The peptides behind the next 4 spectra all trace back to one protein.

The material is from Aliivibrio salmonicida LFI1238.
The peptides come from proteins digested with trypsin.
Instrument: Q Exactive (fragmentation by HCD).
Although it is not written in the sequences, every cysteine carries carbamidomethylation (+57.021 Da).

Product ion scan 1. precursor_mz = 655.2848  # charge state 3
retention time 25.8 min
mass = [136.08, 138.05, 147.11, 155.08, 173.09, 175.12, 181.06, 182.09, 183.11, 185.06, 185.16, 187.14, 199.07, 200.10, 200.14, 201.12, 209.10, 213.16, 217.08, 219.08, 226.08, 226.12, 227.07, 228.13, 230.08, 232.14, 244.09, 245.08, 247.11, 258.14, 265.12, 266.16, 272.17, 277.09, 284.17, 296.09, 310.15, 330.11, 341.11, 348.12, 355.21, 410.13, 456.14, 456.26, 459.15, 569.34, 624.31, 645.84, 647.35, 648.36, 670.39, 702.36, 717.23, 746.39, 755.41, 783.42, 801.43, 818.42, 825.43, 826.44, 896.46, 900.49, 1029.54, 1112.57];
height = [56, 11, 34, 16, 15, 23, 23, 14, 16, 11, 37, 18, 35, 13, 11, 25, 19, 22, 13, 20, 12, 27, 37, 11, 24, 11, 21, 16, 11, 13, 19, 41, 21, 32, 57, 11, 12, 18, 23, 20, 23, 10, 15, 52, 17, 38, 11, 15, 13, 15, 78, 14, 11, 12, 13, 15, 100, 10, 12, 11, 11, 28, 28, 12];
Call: EDNDNEAM[Oxidation]EVMTITAHK (confidence 0.99)
Explained peaks: {"147.11": "y(1)", "155.08": "int TA-H2O", "173.09": "int TA", "209.10": "int AH", "217.08": "a(2)", "219.08": "int AM[Oxidation]", "226.08": "int NE-H2O", "227.07": "b(2)-H2O", "230.08": "int DN", "244.09": "int NE", "245.08": "b(2)", "266.16": "y(2)-H2O", "277.09": "int M[Oxidation]E", "284.17": "y(2)", "310.15": "int TAH", "330.11": "int EAM[Oxidation]-H2O", "341.11": "b(3)-H2O", "348.12": "int EAM[Oxidation]", "355.21": "y(3)", "456.14": "b(4)-H2O", "456.26": "y(4)", "569.34": "y(5)", "624.31": "y(11)²⁺", "670.39": "y(6)", "717.23": "b(6)", "783.42": "y(7)-H2O", "801.43": "y(7)", "900.49": "y(8)", "1029.54": "y(9)"}

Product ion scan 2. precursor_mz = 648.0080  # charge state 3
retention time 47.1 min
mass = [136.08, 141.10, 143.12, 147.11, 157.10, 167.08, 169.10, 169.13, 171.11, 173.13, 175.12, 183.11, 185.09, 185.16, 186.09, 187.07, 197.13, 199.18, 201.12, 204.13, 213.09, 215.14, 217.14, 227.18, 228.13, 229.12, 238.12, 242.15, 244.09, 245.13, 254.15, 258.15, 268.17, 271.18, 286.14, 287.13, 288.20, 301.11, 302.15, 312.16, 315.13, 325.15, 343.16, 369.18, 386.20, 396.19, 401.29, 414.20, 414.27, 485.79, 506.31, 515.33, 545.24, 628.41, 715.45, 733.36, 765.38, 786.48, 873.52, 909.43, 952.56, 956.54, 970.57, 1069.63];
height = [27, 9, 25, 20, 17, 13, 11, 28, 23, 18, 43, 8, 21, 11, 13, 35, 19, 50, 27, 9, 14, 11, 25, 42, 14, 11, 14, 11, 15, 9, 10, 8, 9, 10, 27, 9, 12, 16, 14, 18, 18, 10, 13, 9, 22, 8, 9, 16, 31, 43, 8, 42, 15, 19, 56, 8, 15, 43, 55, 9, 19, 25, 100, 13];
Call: GAN[Deamidated]GLMIGAGEPSASINLIR (confidence 0.95)
Explained peaks: {"175.12": "y(1)", "186.09": "int GAG", "242.15": "int IGA", "244.09": "b(3)", "271.18": "y(2)-NH3", "286.14": "int N[Deamidated]GL", "288.20": "y(2)", "301.11": "b(4)", "302.15": "int GLM", "315.13": "int GAGE", "343.16": "int PSAS", "386.20": "a(5)", "396.19": "b(5)-H2O", "401.29": "y(3)", "414.20": "b(5)", "485.79": "y(9)²⁺", "515.33": "y(4)", "545.24": "b(6)", "628.41": "y(5)", "715.45": "y(6)", "786.48": "y(7)", "873.52": "y(8)", "952.56": "y(9)-H2O", "970.57": "y(9)"}

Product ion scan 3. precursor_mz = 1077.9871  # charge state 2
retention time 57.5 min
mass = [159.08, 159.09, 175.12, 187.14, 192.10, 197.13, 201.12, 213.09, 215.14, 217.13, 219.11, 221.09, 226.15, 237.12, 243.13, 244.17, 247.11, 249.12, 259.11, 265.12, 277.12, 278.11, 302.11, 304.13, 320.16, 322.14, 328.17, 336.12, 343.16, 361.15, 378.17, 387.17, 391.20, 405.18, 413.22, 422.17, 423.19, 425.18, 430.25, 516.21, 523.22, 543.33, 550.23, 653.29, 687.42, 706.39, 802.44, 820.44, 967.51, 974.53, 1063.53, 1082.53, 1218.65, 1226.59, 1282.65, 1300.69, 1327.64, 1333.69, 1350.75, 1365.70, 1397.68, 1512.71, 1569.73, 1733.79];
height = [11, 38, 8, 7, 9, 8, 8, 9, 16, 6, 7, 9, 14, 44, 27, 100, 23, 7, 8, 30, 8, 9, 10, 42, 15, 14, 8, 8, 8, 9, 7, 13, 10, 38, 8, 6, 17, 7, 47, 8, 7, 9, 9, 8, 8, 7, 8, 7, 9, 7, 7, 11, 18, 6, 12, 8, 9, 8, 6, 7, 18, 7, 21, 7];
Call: GTYTYGDN[Deamidated]SLDFNYLWPK (confidence 0.99)
Explained peaks: {"159.08": "b(2)", "159.09": "imm. W", "201.12": "int SL", "221.09": "int YG", "226.15": "y(2)-H2O", "237.12": "int TY-CO", "244.17": "y(2)", "247.11": "int TY-H2O", "265.12": "int TY", "278.11": "int NY", "304.13": "b(3)-H2O", "322.14": "b(3)", "336.12": "int YGD", "391.20": "int NYL", "405.18": "b(4)-H2O", "413.22": "y(3)-NH3", "423.19": "b(4)", "425.18": "int FNY", "430.25": "y(3)", "543.33": "y(4)", "706.39": "y(5)", "820.44": "y(6)", "967.51": "y(7)", "1082.53": "y(8)", "1282.65": "y(10)", "1397.68": "y(11)", "1512.71": "y(12)", "1569.73": "y(13)"}

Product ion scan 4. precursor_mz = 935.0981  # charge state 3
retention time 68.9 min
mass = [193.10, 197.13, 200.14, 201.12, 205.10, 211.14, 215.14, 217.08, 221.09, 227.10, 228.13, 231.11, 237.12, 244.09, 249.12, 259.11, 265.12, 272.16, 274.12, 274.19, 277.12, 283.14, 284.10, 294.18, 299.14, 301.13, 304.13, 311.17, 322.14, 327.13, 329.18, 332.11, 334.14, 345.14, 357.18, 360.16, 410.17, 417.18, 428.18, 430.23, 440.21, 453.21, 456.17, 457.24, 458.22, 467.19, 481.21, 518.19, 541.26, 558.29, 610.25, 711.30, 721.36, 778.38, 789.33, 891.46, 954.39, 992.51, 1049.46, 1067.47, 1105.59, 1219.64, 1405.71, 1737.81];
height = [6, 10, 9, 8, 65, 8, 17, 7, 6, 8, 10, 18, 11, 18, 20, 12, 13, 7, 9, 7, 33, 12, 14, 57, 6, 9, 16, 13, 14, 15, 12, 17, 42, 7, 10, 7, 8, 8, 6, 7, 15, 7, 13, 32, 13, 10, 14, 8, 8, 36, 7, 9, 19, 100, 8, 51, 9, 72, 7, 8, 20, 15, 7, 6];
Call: GFEFETN[Deamidated]GAITDDWNLTLGYTYFK (confidence 0.95)
Explained peaks: {"193.10": "int GY-CO", "197.13": "int IT-H2O", "200.14": "int NL-CO", "205.10": "b(2)", "215.14": "int IT", "217.08": "int TN[Deamidated]", "221.09": "int GY", "228.13": "int NL", "237.12": "int YT-CO", "244.09": "int N[Deamidated]GA", "249.12": "int FE-CO", "259.11": "int FE-H2O", "265.12": "int YT", "272.16": "int TLG", "277.12": "int FE", "294.18": "y(2)", "301.13": "int WN", "304.13": "int GYT-H2O", "311.17": "int NLT-H2O", "322.14": "int GYT", "329.18": "int NLT", "332.11": "int TDD", "334.14": "b(3)", "345.14": "int TN[Deamidated]GA", "357.18": "int N[Deamidated]GAI", "410.17": "int YTY-H2O", "428.18": "int YTY", "440.21": "y(3)-NH3", "453.21": "a(4)", "457.24": "y(3)", "481.21": "b(4)", "518.19": "int TDDW", "541.26": "y(4)-NH3", "558.29": "y(4)", "610.25": "b(5)", "711.30": "b(6)", "721.36": "y(5)", "778.38": "y(6)", "891.46": "y(7)", "954.39": "b(9)", "992.51": "y(8)", "1049.46": "b(10)-H2O", "1067.47": "b(10)", "1105.59": "y(9)", "1219.64": "y(10)", "1405.71": "y(11)"}

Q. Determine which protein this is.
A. TonB-dependent iron-siderophore receptor (VSAL_I0137, B6EP95).

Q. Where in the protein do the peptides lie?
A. EDNDNEAMEVMTITAHK (32-48), GANGLMIGAGEPSASINLIR (157-176), GTYTYGDNSLDFNYLWPK (319-336), GFEFETNGAITDDWNLTLGYTYFK (578-601).

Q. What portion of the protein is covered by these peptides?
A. Out of 721 residues, 79; that is 11%.